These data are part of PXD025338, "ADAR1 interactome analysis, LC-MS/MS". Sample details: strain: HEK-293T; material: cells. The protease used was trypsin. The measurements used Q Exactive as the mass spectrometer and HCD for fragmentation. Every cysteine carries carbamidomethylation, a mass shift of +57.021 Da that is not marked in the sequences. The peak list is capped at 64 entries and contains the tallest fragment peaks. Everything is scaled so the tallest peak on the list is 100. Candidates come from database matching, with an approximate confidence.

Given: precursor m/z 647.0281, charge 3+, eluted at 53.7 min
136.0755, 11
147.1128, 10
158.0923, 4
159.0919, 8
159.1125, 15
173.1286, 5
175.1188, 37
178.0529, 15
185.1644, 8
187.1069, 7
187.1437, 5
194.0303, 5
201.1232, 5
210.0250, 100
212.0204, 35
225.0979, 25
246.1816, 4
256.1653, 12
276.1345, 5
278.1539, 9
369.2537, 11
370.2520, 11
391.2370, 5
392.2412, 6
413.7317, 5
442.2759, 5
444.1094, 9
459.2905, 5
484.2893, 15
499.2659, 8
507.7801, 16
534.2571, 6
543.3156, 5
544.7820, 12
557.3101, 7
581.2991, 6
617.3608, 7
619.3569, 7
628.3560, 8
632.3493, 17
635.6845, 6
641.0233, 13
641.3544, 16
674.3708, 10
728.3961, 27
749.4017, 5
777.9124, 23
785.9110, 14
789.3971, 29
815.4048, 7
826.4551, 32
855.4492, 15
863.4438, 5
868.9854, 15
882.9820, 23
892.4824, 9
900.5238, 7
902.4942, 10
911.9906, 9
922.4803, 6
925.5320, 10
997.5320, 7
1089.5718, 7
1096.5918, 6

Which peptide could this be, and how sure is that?
VLRDLCTRVPTWGPLR
Chance of being right: 99%
Runners-up: none in contention

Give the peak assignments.
y1-NH3 at 158.0923, immonium W at 159.0919, y1 at 175.1188, a2 at 185.1644, y7²⁺ at 413.7317, y4 at 442.2759, b4 at 484.2893, b8-NH3²⁺ at 499.2659, b8²⁺ at 507.7801, b9²⁺ at 557.3101, y5 at 628.3560, p-H2O³⁺ at 641.0233, p-NH3³⁺ at 641.3544, y12²⁺ at 728.3961, b12²⁺ at 749.4017, b13²⁺ at 777.9124, y13²⁺ at 785.9110, y7 at 826.4551, y14-NH3²⁺ at 855.4492, b15²⁺ at 882.9820, y15-NH3²⁺ at 911.9906, y8 at 925.5320, b8-NH3 at 997.5320, b9-NH3 at 1096.5918

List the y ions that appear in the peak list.
y1, y4, y5, y7, y8, y12 and y13.